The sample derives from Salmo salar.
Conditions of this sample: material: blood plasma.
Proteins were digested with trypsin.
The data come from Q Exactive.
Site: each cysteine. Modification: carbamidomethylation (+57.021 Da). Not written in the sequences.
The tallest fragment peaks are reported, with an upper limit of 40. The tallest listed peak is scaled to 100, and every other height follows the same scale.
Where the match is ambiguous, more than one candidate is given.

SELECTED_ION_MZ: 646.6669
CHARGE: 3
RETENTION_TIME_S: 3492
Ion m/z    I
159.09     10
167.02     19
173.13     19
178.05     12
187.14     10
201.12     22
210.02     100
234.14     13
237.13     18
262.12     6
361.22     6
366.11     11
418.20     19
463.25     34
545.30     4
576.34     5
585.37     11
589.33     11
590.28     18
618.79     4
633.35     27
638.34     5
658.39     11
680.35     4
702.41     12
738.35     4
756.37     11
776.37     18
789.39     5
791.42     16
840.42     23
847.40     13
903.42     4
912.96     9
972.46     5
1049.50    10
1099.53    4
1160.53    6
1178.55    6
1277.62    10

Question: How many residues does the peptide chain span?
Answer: Number of residues: 18.

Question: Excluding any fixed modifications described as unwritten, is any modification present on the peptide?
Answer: No reportable modification.

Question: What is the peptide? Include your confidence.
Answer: LSFNAKVEEEGTGITQSK [secure, 99%]

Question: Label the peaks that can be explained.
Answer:
  173.13 a2
  201.12 b2
  234.14 y2
  463.25 y4
  576.34 y5
  633.35 y6
  791.42 y8
  912.96 y17 2+
  1049.50 y10
  1160.53 y11-H2O
  1178.55 y11
  1277.62 y12

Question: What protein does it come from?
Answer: Alpha-2-macroglobulin (LOC106580921, A0A1S3NRT6), residues 329 to 346.

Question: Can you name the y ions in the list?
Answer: y2, y4, y5, y6, y8, y10, y11, y12 and y17.

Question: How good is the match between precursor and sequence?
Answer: The m/z calculates to 646.6653, so the error is +2.4 ppm.

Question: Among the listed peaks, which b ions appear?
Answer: b2.